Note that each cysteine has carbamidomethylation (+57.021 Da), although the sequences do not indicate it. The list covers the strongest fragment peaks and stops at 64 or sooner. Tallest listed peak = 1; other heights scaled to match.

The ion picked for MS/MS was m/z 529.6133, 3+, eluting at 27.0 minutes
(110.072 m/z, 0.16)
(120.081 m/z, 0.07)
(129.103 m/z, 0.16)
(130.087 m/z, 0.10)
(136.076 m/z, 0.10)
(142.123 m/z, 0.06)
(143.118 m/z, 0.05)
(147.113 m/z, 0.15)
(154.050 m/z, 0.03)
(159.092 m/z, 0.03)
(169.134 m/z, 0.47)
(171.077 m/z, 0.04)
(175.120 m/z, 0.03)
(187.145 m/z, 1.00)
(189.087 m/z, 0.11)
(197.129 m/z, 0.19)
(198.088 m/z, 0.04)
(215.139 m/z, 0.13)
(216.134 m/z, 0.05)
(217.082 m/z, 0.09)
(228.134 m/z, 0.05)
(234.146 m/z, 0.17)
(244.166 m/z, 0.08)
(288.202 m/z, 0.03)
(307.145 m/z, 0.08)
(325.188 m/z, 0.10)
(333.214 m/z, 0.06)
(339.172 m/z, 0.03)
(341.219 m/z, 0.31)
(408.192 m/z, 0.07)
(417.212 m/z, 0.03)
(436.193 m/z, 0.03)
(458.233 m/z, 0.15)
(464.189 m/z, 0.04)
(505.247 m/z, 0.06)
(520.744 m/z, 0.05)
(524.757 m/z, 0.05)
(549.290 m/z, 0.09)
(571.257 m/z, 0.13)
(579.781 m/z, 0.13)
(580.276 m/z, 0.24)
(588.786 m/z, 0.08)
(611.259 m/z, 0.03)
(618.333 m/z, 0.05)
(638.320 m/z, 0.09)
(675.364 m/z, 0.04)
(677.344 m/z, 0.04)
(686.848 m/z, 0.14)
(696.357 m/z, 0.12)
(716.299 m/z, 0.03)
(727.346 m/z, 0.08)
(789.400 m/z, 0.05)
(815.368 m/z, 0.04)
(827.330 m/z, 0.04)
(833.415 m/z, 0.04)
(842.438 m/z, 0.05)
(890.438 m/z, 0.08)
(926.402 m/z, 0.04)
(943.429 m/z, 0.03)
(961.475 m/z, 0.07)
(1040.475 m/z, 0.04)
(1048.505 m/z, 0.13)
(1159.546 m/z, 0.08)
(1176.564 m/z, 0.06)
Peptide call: TIPVQSAGHFSEVSK (prob. 99%)
Modifications: none
Formula: C70H111N19O23
Error: +5.1 ppm
Cleavages seen: 12 of 14
Order taken from the database: T1-I2, S11-E12
Fragment ions:
  187.145 a2
  580.276 y11-NH3²⁺
  197.129 b2-H2O
  234.146 y2
  129.103 y1-H2O
  110.072 H immonium
  147.113 y1
  458.233 y13³⁺
  686.848 y13²⁺
  579.781 y11-H2O²⁺
  215.139 b2
  1048.505 y10
  696.357 y6
  189.087 int. SE-CO
  325.188 int. PVQ
  130.087 y1-NH3
  638.320 y12²⁺
  217.082 int. SE
  549.290 y5
  1159.546 y11-NH3
  588.786 y11²⁺
  890.438 y8
  961.475 y9
  120.081 F immonium
  333.214 y3
  1176.564 y11
  216.134 y2-H2O
  524.757 y10²⁺
  228.134 int. VQ
  833.415 y7
  677.344 b13²⁺
  417.212 y7²⁺

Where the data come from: The peptides come from proteins digested with trypsin. Fragmentation by HCD.